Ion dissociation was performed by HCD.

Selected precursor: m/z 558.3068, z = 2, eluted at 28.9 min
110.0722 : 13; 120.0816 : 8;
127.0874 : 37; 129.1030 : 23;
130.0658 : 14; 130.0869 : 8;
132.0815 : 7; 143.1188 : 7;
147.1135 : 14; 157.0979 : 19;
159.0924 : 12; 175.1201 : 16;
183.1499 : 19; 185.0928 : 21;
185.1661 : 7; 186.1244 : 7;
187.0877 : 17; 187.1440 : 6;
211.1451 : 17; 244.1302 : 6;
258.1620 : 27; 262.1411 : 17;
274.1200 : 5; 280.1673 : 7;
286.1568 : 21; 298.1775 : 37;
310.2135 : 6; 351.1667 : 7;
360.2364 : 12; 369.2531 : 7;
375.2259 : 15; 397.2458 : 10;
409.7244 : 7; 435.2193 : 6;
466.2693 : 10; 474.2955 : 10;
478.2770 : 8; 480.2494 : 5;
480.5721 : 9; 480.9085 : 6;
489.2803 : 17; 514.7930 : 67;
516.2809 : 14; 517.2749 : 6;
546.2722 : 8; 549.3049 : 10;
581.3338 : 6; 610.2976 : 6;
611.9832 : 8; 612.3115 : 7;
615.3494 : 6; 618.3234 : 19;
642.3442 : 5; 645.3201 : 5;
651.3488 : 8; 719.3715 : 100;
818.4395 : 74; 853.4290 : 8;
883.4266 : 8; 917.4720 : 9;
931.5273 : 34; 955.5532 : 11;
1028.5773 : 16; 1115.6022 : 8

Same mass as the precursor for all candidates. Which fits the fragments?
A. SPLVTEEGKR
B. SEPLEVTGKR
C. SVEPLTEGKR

Choice A (SPLVTEEGKR). b and y ions matched in the spectrum: 14 for A, 4 for B and 5 for C.

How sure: confident
Fragment assignments:
y1	175.12
y3	360.24
y4	489.28
y5	618.32
y6	719.37
y7	818.44
y7^2+	409.72
y8	931.53
y8^2+	466.27
y9	1028.58
y9^2+	514.79
b2	185.09
b3	298.18
b4	397.25
b3-H2O	280.17
a2	157.10
a4	369.25
prec-H2O^2+	549.30
internal-PL-CO	183.15
internal-GK	186.12
internal-PL	211.15
internal-PLV	310.21